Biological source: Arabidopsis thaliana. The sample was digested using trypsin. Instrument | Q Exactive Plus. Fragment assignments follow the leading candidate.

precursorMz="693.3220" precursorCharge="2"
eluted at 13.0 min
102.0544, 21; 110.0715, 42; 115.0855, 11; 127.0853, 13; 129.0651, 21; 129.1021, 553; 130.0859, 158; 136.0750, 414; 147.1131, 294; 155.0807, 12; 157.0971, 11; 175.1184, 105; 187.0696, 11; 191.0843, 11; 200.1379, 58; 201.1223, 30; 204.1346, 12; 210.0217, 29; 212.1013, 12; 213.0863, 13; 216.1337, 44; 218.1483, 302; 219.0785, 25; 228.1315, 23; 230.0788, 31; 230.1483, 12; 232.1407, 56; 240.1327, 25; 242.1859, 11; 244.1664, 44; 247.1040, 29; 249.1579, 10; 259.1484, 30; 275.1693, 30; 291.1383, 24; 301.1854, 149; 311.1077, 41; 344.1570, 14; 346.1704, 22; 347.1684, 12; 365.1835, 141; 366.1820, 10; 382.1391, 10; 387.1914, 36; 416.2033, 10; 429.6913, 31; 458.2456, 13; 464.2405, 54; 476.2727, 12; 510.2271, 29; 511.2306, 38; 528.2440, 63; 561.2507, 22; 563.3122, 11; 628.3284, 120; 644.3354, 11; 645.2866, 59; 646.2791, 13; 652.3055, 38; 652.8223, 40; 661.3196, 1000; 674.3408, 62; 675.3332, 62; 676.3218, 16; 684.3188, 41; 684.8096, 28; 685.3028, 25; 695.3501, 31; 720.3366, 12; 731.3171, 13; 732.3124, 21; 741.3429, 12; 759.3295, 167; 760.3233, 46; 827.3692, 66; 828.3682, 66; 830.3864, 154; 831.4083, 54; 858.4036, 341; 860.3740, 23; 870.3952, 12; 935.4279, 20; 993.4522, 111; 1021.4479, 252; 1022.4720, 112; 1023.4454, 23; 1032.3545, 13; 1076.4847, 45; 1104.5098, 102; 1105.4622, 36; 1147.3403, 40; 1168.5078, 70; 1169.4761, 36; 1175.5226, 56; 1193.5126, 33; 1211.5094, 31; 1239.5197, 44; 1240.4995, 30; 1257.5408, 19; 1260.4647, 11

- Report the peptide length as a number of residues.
  A total of 11 residues.

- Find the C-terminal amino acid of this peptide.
  The residue is lysine (K).

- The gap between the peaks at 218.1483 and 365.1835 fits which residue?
  The two peaks differ by 147.0352; this matches methionine (M) with oxidation, residue mass 147.0354.

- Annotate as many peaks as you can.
  y1 147.11
y2 218.15
y3 365.18
y4 528.24
y7 870.40
b3 387.19
b5 645.29
b6 759.33
b7 858.40
b8 1021.45
b8 2+ 511.23
b9 1168.51
b10 1239.52
y1-H2O 129.10
y1-NH3 130.09
y2-H2O 200.14
y2-NH3 201.12
y3-CH4SO 301.19
y5-CH4SO 563.31
b2-H2O 213.09
b10-CH4SO 1175.52
a1 102.05
a8 993.45
parent-CH4SO 2+ 661.32
parent-H2O 2+ 684.32
parent-NH3 2+ 684.81
int YM[+15.9949]A 382.14
imm Y 136.08

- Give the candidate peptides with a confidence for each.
  [+42.0106]-STREENVYM[+15.9949]AK [99%]

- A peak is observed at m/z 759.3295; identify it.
  m/z 759.3295: b6, the first 6 residues (STREEN), charge 1+.

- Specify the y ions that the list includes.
  y1, y2, y3, y4 and y7.

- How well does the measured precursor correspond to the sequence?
  Theoretical m/z = 693.3219, thus error = +0.1 ppm.

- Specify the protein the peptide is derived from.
  14-3-3-like protein GF14 psi (GRF3, P42644), residues 2 to 12; the same sequence is also encoded elsewhere (other genes: 1).